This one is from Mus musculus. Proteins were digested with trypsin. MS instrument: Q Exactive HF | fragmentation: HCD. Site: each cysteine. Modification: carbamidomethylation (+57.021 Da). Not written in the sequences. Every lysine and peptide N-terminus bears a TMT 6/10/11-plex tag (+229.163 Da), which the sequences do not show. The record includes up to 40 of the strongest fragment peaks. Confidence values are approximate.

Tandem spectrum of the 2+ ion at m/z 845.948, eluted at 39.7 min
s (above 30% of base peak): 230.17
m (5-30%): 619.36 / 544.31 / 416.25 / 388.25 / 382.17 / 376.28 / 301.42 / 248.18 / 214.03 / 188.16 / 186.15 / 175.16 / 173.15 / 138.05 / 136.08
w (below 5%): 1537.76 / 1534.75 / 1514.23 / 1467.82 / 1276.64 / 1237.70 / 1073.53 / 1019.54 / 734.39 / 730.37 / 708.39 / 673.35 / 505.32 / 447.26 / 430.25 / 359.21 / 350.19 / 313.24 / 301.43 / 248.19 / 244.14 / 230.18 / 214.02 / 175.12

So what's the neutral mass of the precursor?
Neutral mass = 2 × (m/z − 1.00728) = 1689.881 Da.

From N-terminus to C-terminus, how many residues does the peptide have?
It contains 10 residues.

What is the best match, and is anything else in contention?
  WQEGLNDNEK | near certain

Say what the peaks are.
y(1) 376.28, y(2) 505.32, y(3) 619.36, y(4) 734.39, b(1) 416.25, b(2) 544.31, b(3) 673.35, b(4) 730.37, a(1) 388.25, whole tag 230.17

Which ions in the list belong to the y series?
y1, y2, y3 and y4.

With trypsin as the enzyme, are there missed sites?
Missed sites: 0.

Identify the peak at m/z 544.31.
Identity of m/z 544.31: b(2) - the first 2 residues (WQ), charge 1+.

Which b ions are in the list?
b1, b2, b3 and b4.